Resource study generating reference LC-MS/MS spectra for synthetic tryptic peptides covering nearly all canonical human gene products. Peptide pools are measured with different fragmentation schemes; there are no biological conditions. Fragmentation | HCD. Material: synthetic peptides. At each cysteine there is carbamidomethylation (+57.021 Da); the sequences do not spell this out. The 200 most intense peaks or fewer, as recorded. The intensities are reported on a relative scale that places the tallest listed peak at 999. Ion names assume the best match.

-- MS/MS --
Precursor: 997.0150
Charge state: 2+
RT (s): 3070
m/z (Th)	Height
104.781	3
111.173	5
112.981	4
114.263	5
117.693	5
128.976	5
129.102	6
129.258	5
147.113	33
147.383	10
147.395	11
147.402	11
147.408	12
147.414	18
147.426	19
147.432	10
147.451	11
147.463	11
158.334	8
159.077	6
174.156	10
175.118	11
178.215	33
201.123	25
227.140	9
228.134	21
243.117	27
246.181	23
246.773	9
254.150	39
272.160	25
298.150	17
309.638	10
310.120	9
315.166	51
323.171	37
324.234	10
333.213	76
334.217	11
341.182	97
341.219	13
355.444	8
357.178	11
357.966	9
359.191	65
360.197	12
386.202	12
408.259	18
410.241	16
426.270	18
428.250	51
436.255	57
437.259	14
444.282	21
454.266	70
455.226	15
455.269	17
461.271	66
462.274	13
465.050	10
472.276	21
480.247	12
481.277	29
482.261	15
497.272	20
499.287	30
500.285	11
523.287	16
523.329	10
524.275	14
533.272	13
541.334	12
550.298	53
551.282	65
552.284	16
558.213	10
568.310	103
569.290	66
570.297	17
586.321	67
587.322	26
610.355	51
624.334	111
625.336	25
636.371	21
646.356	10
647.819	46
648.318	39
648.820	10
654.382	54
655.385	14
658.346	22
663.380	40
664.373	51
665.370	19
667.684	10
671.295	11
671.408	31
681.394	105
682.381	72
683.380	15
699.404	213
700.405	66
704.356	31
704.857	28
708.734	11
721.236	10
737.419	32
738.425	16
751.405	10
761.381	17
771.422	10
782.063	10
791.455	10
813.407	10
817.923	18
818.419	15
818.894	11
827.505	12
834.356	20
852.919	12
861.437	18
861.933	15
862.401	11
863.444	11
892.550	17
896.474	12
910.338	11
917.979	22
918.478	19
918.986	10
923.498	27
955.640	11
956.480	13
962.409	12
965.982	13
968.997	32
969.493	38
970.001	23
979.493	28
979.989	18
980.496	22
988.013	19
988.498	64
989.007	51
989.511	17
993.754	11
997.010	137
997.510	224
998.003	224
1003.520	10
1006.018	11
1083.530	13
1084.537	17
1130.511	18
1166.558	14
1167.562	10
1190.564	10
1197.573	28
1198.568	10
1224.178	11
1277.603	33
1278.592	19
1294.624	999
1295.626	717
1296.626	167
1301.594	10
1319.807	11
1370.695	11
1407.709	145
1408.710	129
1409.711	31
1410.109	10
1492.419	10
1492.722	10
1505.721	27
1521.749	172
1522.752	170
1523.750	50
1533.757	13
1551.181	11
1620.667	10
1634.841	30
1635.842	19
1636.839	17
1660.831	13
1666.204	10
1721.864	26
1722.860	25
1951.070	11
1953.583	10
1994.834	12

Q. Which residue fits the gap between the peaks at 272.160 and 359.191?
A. The spacing of 87.031 matches serine (S), whose residue mass is 87.032.

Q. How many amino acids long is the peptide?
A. It has 17 residues.

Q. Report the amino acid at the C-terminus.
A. K = lysine.

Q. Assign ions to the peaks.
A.
ion	m/z
y1 +K	147.113
y2 +V	246.181
y3 +S	333.213
y4 +Q	461.271
y5 +Y	624.334
y6 +L	737.419
y7 +W	923.498
y8 +C	1083.530
y9 +N	1197.573
y10 +P	1294.624
y10^2	647.819
y11 +L	1407.709
y11^2	704.356
y12 +N	1521.749
y12^2	761.381
y13 +L	1634.841
y13^2	817.923
y14 +S	1721.864
y14^2	861.437
y15^2 +I	917.979
b2 +AS	159.077
b3 +I	272.160
b4 +S	359.191
b5 +L	472.276
b6 +N	586.321
b7 +L	699.404
y1-H2O	129.102
y10-NH3	1277.603
y14-NH3^2	852.919
b3-H2O	254.150
b4-H2O	341.182
b5-H2O	454.266
b6-H2O	568.310
b6-NH3	569.290
b7-H2O	681.394
b7-NH3	682.381
a5	444.282
a7	671.408
p-H2O^2	988.013
p-NH3^2	988.498
p^2	997.010
internal SI	201.123
internal LN	228.134
internal SLN	315.166
internal LNL	341.219
internal ISLN	428.250
internal PNCW	558.213
internal PNCWL	671.295
internal PNCWLY	834.356
y3+i	334.217
b4+i	360.197
b5-H2O+i	455.269
y4+i	462.274
b6-NH3+i	570.297
b6+i	587.322
y5+i	625.336
y10^2+i	648.318
y10^2+2i	648.820
b7-NH3+i	683.380
b7+i	700.405
y11^2+i	704.857
y6+i	738.425
y13^2+i	818.419
y14^2+i	861.933
y15^2+i	918.478
y15^2+2i	918.986
p-NH3^2+i	989.007
p-NH3^2+2i	989.511
p^2+i	997.510
p^2+2i	998.003
y8+i	1084.537
y9+i	1198.568
y10+i	1295.626
y10+2i	1296.626
y11+i	1408.710
y11+2i	1409.711
y12+i	1522.752
y12+2i	1523.750
y13+i	1635.842
y13+2i	1636.839
y14+i	1722.860

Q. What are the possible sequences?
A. ASISLNLPNCWLYQSVK [confident]